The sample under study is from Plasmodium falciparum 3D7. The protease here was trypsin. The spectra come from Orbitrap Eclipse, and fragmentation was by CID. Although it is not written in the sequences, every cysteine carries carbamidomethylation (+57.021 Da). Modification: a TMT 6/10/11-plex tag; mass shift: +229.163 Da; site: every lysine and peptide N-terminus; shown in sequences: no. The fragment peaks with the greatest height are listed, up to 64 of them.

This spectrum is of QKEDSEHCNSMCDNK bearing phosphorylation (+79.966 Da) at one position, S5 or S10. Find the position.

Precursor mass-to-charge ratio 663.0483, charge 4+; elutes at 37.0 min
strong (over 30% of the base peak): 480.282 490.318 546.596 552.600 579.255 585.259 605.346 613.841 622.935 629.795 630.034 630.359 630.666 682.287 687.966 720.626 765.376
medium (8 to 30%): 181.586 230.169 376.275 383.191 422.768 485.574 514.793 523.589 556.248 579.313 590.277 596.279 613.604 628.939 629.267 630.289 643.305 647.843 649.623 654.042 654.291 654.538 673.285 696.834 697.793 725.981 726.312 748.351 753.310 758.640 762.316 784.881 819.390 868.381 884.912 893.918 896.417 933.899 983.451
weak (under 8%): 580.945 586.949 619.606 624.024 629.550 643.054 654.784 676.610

Position of the modification: S5. Written out: QKEDS[Phospho]EHCNSMCDNK. What is seen for b9^3 at 556.248, b7^2 at 696.834 and y6 at 983.451 fits S5 and does not fit S10.

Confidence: confident, 99%
Fragment ions:
- tag ion, 230.169
- y1, 376.275
- y4^2, 383.191
- b3^2, 422.768
- b4^2, 480.282
- y2, 490.318
- b5-H3PO4^2, 514.793
- b9^3, 556.248
- b6-H3PO4^2, 579.313
- b10^3, 585.259
- y3, 605.346
- b11^3, 628.939
- y8^2, 629.267
- b7-H3PO4^2, 647.843
- b12^3, 682.287
- b7^2, 696.834
- y9^2, 697.793
- b13^3, 720.626
- y4-NH3, 748.351
- y10-H2O^2, 753.310
- b14^3, 758.640
- y10^2, 762.316
- y4, 765.376
- b9-H3PO4^2, 784.881
- b10-H2O^2, 868.381
- b11-H3PO4^2, 893.918
- y5, 896.417
- b11-H2O^2, 933.899
- y6, 983.451